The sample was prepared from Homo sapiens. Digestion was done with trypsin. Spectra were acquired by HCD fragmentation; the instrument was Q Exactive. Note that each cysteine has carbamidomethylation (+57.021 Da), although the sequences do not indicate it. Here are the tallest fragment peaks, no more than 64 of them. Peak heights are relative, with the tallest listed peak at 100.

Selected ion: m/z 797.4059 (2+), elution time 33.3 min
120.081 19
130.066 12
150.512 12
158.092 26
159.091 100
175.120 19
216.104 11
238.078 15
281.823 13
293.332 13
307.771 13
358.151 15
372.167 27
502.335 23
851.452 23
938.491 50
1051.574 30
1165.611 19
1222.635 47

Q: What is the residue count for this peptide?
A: It contains 14 residues.

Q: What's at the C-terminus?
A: It is arginine (R).

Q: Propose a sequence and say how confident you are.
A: NAWGNLSYADLITR
Estimated confidence: 99%

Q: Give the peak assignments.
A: 159.091 is imm(W), 938.491 is y8, 1222.635 is y11, 1051.574 is y9, 372.167 is b3, 158.092 is a2, 502.335 is y4, 851.452 is y7, 175.120 is y1, 1165.611 is y10, 358.151 is internal WGN

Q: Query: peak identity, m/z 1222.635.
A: That's y11 at m/z 1222.635, in other words the last 11 residues (GNLSYADLITR), charge 1+.

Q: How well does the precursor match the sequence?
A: The deviation from the calculated m/z of 797.4046 is +1.6 ppm.